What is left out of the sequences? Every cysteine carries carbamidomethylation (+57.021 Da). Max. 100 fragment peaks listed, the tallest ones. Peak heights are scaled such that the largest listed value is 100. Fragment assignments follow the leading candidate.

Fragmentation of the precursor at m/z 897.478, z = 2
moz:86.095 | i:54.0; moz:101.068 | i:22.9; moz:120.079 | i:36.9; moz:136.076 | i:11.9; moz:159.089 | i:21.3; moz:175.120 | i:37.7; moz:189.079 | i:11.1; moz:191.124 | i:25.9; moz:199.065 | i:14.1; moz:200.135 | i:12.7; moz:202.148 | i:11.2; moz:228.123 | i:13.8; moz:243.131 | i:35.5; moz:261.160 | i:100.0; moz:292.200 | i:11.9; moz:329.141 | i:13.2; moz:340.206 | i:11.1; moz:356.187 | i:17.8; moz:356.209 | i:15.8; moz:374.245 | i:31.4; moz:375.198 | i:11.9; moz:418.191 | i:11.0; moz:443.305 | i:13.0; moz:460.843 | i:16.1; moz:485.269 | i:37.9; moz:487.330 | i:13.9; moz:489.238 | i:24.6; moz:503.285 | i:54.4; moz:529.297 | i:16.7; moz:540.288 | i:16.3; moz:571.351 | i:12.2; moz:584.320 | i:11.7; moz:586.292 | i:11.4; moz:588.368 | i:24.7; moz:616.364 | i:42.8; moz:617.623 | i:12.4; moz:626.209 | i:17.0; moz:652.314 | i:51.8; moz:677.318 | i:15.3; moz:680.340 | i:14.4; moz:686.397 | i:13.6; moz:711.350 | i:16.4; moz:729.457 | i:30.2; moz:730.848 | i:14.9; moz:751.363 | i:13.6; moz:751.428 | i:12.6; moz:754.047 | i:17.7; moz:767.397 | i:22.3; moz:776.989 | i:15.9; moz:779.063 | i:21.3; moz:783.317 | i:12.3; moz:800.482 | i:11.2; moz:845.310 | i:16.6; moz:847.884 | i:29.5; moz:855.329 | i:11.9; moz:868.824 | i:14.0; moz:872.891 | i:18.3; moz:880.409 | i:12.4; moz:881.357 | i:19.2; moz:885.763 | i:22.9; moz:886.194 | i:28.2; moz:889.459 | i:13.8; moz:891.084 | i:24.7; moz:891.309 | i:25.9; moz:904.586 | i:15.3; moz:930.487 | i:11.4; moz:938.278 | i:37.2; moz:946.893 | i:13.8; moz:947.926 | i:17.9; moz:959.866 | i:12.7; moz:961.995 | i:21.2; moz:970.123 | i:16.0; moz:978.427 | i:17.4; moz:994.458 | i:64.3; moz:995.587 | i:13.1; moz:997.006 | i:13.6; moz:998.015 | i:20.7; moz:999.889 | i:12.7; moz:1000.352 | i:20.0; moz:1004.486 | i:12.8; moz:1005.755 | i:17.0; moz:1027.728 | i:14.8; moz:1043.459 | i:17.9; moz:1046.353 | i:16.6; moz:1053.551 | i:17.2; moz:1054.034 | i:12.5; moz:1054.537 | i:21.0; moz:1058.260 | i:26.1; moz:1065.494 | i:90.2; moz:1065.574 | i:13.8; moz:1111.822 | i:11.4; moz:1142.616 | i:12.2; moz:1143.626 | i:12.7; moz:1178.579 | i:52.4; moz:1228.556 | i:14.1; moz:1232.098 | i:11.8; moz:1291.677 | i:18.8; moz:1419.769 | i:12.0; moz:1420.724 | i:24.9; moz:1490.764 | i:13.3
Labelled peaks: immonium L/I at 86.095; immonium F at 120.079; immonium Y at 136.076; y1 at 175.120; b2 at 261.160; b3 at 374.245; y3 at 375.198; b4-H2O at 485.269; y4 at 489.238; b4 at 503.285; b5 at 616.364; y5 at 652.314; b6 at 729.457; y13^2+ at 767.397; b7 at 800.482; y7 at 880.409; y8 at 994.458; y9 at 1065.494; y10 at 1178.579; y11 at 1291.677; b12 at 1419.769; y12 at 1420.724; b13 at 1490.764
Putative peptide: LFLELIANDIYNAER
Match confidence: 0.99
Also possible: none found
Modifications: none
Chemical formula: C82H128N20O25
Theoretical neutral mass: 1792.9359 Da
Intensity explained: 40%
Bond coverage: 12 of 14
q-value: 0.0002
Measured neutral mass: 1792.941 Da
Order taken from the database: L1-F2, D9-I10

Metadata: Organism of origin: Morus alba. Digestion: trypsin. MS2 spectra: CID, acquired on 6550 iFunnel Q-TOF LC/MS.